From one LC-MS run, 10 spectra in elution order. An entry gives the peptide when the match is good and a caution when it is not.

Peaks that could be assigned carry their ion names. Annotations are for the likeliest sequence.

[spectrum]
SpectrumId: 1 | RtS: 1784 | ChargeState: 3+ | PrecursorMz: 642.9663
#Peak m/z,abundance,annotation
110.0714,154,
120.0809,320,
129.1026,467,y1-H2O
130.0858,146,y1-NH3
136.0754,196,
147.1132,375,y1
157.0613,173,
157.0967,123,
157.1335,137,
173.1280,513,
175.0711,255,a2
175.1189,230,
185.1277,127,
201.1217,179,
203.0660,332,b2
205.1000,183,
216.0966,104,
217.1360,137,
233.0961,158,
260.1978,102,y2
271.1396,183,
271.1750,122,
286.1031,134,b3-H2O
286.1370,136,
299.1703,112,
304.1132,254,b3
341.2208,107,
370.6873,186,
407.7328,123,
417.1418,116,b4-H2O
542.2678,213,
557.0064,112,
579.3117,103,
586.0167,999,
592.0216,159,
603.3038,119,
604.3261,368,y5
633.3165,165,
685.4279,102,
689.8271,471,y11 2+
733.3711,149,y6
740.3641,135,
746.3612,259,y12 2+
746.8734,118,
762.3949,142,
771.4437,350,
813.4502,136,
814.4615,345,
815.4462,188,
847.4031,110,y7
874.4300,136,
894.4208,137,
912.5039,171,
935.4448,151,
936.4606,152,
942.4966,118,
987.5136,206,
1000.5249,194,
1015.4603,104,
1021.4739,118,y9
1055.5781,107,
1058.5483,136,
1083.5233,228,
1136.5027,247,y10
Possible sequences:
1) SDTMIK[GG]DSSNESQEIK selected as M+1 | 0.99
Formula: C76H128N22O34S
Protein: Patatin-like protein 1 (PLP1, O23179)
Residues the ladder does not order: S1-D2, S12-E14

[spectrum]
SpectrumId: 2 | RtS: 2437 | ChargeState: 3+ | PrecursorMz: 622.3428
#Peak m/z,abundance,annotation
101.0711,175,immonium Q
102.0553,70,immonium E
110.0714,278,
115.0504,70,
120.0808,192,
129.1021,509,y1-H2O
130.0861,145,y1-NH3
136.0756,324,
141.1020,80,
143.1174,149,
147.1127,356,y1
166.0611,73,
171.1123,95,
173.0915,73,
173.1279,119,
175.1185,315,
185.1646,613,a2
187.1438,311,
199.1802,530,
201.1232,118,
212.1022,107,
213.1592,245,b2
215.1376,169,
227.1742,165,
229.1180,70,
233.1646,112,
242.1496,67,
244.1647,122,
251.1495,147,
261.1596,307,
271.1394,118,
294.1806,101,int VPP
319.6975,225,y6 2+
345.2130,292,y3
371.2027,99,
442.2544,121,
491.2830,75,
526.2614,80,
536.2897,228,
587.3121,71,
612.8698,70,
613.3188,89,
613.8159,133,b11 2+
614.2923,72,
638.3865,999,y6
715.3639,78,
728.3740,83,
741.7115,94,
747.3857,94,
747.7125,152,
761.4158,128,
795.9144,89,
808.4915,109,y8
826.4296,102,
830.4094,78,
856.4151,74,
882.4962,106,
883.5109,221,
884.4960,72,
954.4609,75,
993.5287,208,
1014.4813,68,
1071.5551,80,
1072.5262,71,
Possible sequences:
1) VLGDAK[GG]QTEAVPPVPTK selected as M+1 | 0.70

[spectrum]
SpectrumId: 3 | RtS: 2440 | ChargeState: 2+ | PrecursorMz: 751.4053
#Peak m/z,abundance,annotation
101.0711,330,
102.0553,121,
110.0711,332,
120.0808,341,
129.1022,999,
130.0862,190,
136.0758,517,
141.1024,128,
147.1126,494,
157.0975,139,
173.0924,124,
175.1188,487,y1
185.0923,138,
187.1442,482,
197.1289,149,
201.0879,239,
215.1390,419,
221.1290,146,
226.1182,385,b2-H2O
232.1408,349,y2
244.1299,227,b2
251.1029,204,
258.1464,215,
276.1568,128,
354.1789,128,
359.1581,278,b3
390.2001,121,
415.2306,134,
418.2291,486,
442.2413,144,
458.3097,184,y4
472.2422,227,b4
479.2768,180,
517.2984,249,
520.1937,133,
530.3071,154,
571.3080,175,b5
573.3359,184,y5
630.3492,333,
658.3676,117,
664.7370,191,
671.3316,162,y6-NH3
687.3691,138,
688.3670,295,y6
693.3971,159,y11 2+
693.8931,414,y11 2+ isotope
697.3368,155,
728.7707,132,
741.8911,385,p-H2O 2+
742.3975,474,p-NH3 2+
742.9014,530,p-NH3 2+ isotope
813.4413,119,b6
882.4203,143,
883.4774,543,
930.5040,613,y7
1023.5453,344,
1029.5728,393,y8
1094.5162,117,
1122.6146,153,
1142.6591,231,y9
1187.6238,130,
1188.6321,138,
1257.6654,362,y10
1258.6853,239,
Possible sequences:
1) DKDLVK[GG]DDLIGR selected as M+1 | 0.99
Formula: C63H109N19O23
Residues the ladder does not order: none

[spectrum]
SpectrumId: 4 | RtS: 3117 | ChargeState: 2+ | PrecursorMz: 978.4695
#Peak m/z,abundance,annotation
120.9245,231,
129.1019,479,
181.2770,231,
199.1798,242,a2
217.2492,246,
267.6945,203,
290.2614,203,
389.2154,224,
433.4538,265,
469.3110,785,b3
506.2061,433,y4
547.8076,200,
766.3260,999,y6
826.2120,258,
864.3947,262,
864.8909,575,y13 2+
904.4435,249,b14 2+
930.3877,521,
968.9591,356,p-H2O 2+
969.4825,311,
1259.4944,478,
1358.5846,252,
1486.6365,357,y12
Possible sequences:
1) LLK[GG]Q[Deamidated]VAEEYPYKDDE selected as M+1 | 0.55

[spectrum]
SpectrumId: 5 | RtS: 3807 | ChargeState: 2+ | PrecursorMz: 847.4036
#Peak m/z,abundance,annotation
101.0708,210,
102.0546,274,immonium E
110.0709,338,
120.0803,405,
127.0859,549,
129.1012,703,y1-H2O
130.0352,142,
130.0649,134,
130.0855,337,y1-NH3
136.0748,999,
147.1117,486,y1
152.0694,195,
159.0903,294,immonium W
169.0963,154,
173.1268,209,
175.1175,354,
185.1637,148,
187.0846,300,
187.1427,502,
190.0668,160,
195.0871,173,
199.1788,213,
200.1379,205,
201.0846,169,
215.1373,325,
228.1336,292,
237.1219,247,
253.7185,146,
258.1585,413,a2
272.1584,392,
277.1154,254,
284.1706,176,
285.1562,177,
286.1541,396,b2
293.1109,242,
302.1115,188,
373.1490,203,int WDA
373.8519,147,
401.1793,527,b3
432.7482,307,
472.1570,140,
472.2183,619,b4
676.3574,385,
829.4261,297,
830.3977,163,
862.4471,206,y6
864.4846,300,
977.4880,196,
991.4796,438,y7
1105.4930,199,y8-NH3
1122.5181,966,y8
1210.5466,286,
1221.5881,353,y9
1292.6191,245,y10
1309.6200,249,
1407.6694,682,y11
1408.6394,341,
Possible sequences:
1) VWDAVMENK[GG]DLMK selected as M+1 | 0.90
Formula: C73H117N19O23S2
Residues the ladder does not order: V1-W2, N8-M12

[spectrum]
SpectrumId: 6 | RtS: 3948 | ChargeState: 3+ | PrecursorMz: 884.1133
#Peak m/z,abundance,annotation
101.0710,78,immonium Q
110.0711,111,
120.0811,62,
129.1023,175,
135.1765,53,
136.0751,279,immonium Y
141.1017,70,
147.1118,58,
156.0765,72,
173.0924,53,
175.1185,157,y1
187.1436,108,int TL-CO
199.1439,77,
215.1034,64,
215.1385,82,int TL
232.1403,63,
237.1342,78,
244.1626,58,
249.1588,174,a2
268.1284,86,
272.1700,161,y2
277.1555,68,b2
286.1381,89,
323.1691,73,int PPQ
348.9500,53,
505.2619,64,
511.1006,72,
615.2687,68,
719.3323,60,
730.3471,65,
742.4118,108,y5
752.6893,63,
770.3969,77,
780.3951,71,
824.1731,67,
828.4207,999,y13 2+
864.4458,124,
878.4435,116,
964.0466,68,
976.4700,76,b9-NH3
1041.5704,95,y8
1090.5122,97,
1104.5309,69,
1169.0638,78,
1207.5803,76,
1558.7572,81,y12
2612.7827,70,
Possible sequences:
1) LYSQSETLAPPQYEGEIVK[GG]EPR selected as M+2 | 0.90
Formula: C117H182N30O40
Residues the ladder does not order: L1-Y2, S3-A9, P11-E14, G15-I17, V18-E20

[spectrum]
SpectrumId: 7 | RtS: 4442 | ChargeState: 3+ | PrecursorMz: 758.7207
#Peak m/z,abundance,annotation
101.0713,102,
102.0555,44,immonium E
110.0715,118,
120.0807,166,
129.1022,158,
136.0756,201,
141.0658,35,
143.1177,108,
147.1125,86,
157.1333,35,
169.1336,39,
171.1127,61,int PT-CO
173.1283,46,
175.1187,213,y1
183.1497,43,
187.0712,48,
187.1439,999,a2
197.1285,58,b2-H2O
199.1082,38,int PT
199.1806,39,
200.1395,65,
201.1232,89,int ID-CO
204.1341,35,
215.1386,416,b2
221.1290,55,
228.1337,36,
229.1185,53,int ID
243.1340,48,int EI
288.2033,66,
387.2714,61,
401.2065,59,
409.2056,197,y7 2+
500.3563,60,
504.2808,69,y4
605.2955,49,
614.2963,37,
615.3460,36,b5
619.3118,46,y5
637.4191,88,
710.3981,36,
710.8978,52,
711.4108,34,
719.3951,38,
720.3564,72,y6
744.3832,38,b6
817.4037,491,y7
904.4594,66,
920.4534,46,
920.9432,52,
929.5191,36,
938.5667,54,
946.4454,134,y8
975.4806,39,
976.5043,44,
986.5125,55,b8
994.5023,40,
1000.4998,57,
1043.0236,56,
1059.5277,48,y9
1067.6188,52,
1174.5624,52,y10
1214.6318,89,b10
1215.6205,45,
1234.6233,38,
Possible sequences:
1) TLTGK[GG]EIEIDIEPTDTIDR selected as M+1 | 0.99
Formula: C96H161N25O38
Residues the ladder does not order: T1-L2, T3-K5, I7-E8, T16-D18

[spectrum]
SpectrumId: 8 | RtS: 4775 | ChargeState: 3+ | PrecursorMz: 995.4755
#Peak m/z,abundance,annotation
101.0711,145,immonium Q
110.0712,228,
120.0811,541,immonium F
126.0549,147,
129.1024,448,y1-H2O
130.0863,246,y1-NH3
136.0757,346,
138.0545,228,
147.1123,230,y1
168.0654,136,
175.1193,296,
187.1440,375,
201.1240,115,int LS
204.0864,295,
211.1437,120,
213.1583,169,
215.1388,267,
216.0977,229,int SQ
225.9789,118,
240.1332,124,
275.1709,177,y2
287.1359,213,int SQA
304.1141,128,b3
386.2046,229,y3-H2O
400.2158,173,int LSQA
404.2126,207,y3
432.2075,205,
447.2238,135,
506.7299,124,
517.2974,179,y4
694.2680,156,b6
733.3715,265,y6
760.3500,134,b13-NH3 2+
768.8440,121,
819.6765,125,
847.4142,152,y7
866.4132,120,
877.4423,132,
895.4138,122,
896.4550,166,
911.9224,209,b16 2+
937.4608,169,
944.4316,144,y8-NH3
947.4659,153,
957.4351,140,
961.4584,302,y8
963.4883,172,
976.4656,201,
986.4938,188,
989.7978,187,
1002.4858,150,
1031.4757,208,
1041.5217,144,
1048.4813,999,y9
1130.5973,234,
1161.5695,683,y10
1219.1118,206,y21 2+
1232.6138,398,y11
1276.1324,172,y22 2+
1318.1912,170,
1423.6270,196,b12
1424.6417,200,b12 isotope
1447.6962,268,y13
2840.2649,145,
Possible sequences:
1) TSDENFSK[GG]TDALLSQALSNNSELEQK selected as M+1 | 0.99
Formula: C123H199N35O51
Residues the ladder does not order: T1-D3, S7-L12, S14-Q15, S21-E22

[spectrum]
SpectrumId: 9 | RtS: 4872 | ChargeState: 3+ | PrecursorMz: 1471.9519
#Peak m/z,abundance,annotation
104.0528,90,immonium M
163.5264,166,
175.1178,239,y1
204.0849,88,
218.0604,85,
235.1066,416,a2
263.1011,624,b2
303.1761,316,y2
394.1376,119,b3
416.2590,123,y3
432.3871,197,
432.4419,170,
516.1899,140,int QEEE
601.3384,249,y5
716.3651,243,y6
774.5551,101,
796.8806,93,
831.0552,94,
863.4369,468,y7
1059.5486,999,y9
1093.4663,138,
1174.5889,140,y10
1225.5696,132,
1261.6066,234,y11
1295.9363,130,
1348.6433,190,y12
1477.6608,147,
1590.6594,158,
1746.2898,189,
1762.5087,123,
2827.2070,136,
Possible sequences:
1) DFMPSDTDFSTK[GG]GEETQEMQEEEEESSDPVFDNAIQR selected as M+2 | 0.85
Formula: C182H271N47O77S2
Residues the ladder does not order: D1-F2, P4-E25, P29-V30, N33-A34

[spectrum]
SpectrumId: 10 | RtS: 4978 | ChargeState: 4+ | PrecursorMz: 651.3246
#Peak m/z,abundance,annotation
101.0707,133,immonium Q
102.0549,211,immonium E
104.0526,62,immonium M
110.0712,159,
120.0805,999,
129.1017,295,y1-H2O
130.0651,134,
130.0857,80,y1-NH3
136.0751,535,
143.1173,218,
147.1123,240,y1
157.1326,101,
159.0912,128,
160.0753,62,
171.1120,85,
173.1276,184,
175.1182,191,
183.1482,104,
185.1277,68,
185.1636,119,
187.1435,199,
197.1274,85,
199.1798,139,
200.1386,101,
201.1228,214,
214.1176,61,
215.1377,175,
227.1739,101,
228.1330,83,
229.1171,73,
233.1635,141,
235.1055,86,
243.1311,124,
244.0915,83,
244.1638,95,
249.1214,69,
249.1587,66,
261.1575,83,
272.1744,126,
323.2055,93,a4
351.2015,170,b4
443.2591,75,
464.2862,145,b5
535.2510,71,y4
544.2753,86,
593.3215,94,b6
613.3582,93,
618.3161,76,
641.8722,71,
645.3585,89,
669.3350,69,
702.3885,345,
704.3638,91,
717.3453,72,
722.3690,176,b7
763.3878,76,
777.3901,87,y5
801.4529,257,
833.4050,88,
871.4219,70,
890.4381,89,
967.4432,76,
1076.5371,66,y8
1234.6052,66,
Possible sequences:
1) PGPVIEEVNEEALM[Oxidation]DAIK[GG]EQMK selected as M+2 | 0.85
Formula: C110H182N28O40S2
Protein: Nascent polypeptide-associated complex subunit alpha-like protein 4 (At4g10480, Q9SZY1)
Residues the ladder does not order: P1-V4, V8-M14, D15-I17, E19-M21

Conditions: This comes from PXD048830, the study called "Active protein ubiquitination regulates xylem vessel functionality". Species of origin: Arabidopsis thaliana. Experimental condition: material: seedling; treatment: dexamethasone (DEX); dose: 10 uM; time: 6 h; medium: Murashige and Skoog medium; extract: ubiquitin remnant (K-ε-GG) peptide immunoprecipitation. The protease here was trypsin. Instrument: Q Exactive Plus (fragmentation by HCD).